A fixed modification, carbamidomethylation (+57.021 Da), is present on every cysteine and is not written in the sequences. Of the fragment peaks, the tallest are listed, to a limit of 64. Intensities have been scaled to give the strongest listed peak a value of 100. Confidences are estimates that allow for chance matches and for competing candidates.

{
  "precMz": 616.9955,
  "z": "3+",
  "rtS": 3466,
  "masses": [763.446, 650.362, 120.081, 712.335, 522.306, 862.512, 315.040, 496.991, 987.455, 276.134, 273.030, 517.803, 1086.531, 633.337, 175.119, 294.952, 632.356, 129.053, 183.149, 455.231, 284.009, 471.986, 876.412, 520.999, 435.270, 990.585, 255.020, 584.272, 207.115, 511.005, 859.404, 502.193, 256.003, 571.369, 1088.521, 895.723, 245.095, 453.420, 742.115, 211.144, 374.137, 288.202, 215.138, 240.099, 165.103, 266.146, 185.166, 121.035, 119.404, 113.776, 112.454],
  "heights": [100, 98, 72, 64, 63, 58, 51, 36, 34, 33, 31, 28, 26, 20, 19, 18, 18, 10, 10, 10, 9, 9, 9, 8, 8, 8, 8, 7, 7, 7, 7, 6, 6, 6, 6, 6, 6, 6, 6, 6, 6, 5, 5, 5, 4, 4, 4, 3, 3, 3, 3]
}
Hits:
  PLPM(ox)EQFQVIQSFLR	confident
Chemical formula: C85H133N21O23S; Calculated monoisotopic mass: 1847.9604 Da; Precursor error: +2.3 ppm; Source protein: Paladin (PALD1, Q9ULE6); Protein positions: 349-363; Organism: Homo sapiens
Fragment matches: 175.119 = y1, 288.202 = y2, 435.270 = y3, 522.306 = y4, 650.362 = y5, 763.446 = y6, 862.512 = y7, 990.585 = y8, 211.144 = b2, 455.231 = b4, 584.272 = b5, 712.335 = b6, 859.404 = b7, 987.455 = b8, 1086.531 = b9, 632.356 = y5-H2O, 633.337 = y5-NH3, 183.149 = a2, 245.095 = int. PM(ox), 276.134 = int. QF, 374.137 = int. PM(ox)E, 502.193 = int. PM(ox)EQ, 120.081 = immonium F

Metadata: Source species: Homo sapiens. Digestion protease: trypsin. Fragmented using HCD.